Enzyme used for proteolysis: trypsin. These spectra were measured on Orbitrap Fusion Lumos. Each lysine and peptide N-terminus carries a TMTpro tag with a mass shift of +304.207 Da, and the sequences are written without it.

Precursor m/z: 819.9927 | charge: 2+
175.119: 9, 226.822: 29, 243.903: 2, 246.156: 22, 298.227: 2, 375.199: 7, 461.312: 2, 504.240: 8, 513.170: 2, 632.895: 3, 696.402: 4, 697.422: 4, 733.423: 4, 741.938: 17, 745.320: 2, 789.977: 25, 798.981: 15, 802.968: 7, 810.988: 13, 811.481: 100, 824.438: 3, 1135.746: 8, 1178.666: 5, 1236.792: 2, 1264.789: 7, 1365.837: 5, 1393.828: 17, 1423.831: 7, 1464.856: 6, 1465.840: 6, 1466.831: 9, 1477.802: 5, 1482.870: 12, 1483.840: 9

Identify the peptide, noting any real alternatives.
RKLEEEAR (confident, 98%)

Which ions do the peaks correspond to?
* 175.119 = y1
* 246.156 = y2
* 375.199 = y3
* 461.312 = b1
* 504.240 = y4
* 632.895 = b5^2
* 697.422 = b6^2
* 810.988 = parent-H2O^2
* 811.481 = parent-NH3^2
* 1135.746 = b4
* 1178.666 = y7
* 1236.792 = a5
* 1264.789 = b5
* 1365.837 = a6
* 1393.828 = b6
* 1464.856 = b7